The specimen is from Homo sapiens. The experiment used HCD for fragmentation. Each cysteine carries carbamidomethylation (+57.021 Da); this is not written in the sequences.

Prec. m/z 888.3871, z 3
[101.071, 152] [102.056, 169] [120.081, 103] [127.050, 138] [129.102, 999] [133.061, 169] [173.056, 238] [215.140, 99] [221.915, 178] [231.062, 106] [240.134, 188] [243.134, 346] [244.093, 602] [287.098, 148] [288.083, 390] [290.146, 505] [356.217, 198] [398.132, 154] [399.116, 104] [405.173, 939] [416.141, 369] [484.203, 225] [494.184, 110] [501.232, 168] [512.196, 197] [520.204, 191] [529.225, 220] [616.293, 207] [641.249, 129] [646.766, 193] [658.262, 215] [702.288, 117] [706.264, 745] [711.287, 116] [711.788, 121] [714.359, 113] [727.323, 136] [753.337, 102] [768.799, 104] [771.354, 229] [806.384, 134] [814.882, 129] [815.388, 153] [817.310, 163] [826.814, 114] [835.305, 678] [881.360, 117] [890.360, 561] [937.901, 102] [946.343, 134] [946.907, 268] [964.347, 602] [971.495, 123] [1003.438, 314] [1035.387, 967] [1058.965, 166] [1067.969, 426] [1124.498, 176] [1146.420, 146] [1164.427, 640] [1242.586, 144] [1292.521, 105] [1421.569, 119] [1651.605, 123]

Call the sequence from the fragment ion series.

In neutral form, the 3+ precursor at m/z 888.3871 has a mass of 2662.139 Da.

y ladder, starting at 19.018 for water plus a proton, read from the C-terminus:
y2 290.146: +271.128 = maybe D + R; order not shown
y3 405.173: +115.027 = D
y4 520.204: +115.031 = D
y 706.264: +186.060 = maybe W, or A + D, or E + G; order not shown
y 835.305: +129.041 = E
y 964.347: +129.042 = E
y 1035.387: +71.040 = A
y 1164.427: +129.040 = E
y 1292.521: +128.094 = K
y 1421.569: +129.048 = E
y 1651.605: +230.036 = tentatively D + D
The last y ion falls 1011.54 short of MH+, which corresponds to an unread stretch

The b series goes from the N-terminus, and its starting value is a proton (1.007):
b2 173.056: +172.049 = maybe D + G; order not shown
b3 288.083: +115.027 = D
b4 416.141: +128.058 = Q
b5 529.225: +113.084 = L/I
b6 658.262: +129.037 = E
b7 771.354: +113.092 = L/I
b 1242.586: +471.232 = an unread stretch

Across the two ladders, b 771.354 to the complement of y 1651.605: 241.20 = maybe K + L/I; order not shown

Putting the steps together: <gap 172.049>DQLEL<gap 241.20><gap 230.036>EKEAEE<gap 186.060>DD<gap 271.128>. This is not a full sequence. Read L as L or I.

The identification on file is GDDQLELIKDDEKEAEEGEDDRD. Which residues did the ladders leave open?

172.049 Da is GD, whose residues add up to 172.048.
241.20 Da is IK, whose residues add up to 241.179.
230.036 Da is DD, whose residues add up to 230.054.
186.060 Da is GE, whose residues add up to 186.064.
271.128 Da is RD, whose residues add up to 271.128.
The whole peptide comes to 2662.137 Da, against 2662.139 measured.

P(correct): 0.99
Fragment assignments: 101.071 imm Q | 102.056 imm E | 173.056 b2 | 215.140 LE-CO internal | 231.062 DD internal | 243.134 LE internal | 244.093 DQ internal | 288.083 b3 | 290.146 y2 | 356.217 LEL internal | 398.132 b4-H2O | 399.116 b4-NH3 | 405.173 y3 | 416.141 b4 | 501.232 a5 | 512.196 b5-NH3 | 520.204 y4 | 529.225 b5 | 641.249 b6-NH3 | 646.766 y11^2+ | 658.262 b6 | 702.288 y12-H2O^2+ | 706.264 y6 | 711.287 y12^2+ | 711.788 y12^2+ M+1 | 753.337 b7-H2O | 768.799 y13^2+ | 771.354 b7 | 814.882 b14^2+ | 815.388 b14^2+ M+1 | 835.305 y7 | 881.360 y15-H2O^2+ | 890.360 y15^2+ | 937.901 y16-H2O^2+ | 946.343 y8-H2O | 946.907 y16^2+ | 964.347 y8 | 1003.438 y17^2+ | 1035.387 y9 | 1058.965 y18-H2O^2+ | 1067.969 y18^2+ | 1124.498 y19^2+ | 1146.420 y10-H2O | 1164.427 y10 | 1242.586 b11 | 1292.521 y11 | 1421.569 y12 | 1651.605 y14